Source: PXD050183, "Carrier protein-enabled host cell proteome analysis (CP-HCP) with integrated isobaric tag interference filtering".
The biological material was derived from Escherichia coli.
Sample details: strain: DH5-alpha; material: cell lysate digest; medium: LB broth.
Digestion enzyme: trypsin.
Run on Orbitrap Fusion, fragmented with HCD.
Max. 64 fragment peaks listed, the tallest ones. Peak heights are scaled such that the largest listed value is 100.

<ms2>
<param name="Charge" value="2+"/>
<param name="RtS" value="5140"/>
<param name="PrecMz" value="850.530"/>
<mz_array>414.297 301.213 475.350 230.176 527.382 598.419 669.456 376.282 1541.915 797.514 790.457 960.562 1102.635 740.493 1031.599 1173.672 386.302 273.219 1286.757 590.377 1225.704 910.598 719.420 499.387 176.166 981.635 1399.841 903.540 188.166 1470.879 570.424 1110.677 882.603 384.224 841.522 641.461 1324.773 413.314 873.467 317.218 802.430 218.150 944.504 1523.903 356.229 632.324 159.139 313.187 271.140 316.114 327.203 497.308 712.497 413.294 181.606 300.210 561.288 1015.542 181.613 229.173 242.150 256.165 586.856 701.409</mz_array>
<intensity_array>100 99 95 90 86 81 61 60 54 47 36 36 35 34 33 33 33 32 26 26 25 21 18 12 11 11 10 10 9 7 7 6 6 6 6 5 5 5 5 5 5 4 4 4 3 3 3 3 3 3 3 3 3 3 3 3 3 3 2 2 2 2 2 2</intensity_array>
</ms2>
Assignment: [TMT6plex]-AILAAAGIAEDVK[TMT6plex]
ID confidence: 99%
Mods: a TMT 6/10/11-plex tag on the N-terminus and a TMT 6/10/11-plex tag on K13
Formula: C71[13C]8H136N16[15N]2O22
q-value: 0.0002
Organism: Escherichia coli
Measured neutral mass: 1699.045 Da
Stretches of unproven order: none
Fragment annotation:
y1 376.28
y2 475.35
y3 590.38
y4 719.42
y5 790.46
y6 903.54
y7 960.56
y8 1031.60
y9 1102.64
y10 1173.67
y11 1286.76
y12 1399.84
b1 301.21
b2 414.30
b3 527.38
b4 598.42
b5 669.46
b6 740.49
b7 797.51
b8 910.60
b9 981.64
b10 1110.68
b11 1225.70
b12 1324.77
y4-H2O 701.41
a1 273.22
a2 386.30
a3 499.39
a4 570.42
a5 641.46
a6 712.50
a8 882.60
parent-H2O(2+) 841.52
internal AGI 242.15
internal LAA 256.17
internal AAAG 271.14
internal AAGI 313.19
internal AED 316.11
internal LAAA 327.20